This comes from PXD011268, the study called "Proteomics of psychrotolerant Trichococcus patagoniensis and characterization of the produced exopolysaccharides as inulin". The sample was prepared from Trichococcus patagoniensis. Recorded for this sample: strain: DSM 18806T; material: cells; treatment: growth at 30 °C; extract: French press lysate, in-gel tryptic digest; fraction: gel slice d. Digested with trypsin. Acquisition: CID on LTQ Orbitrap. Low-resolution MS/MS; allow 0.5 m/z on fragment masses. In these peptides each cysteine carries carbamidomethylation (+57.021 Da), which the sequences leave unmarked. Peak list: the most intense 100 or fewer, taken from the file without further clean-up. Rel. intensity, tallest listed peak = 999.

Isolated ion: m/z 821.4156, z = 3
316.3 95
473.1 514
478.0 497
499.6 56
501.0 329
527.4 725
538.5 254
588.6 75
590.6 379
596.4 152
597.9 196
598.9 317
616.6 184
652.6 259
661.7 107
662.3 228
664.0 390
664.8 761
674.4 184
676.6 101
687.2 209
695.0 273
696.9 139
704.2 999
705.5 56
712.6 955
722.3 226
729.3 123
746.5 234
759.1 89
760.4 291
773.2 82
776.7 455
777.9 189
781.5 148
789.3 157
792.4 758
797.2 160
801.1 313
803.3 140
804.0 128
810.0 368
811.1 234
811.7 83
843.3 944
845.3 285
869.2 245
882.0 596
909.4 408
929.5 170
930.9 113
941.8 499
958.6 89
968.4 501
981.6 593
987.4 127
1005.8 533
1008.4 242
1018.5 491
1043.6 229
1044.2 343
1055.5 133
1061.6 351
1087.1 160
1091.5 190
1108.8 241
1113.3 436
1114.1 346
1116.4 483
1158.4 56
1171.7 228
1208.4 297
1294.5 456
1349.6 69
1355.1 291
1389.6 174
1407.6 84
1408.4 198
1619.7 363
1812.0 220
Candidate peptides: {"QLYGTVSECAANILVNPADAEVK": "good"}
Calculated mass: 2461.2159 Da; Error: +3.7 ppm; Bonds covered: 9 of 22; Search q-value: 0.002; Protein: Putative membrane-anchored protein (C8U37_1138, A0A2T5III2); Organism: Trichococcus patagoniensis; Precursor neutral mass: 2461.225 Da; Residues whose order the peaks leave open: Q1-V6, S7-C9, L14-V15, P17-A20, V22-K23
What each peak is: y(7) (729.3), y(8) (843.3), y(10) (1055.5), y(14)^2 (712.6), b(6) (662.3), b(11)^2 (590.6), b(12) (1294.5), b(13) (1407.6), b(13)^2 (704.2), b(15) (1619.7), b(20)^2 (1044.2), b(21)^2 (1108.8), b(10)-H2O (1091.5), b(13)-H2O (1389.6)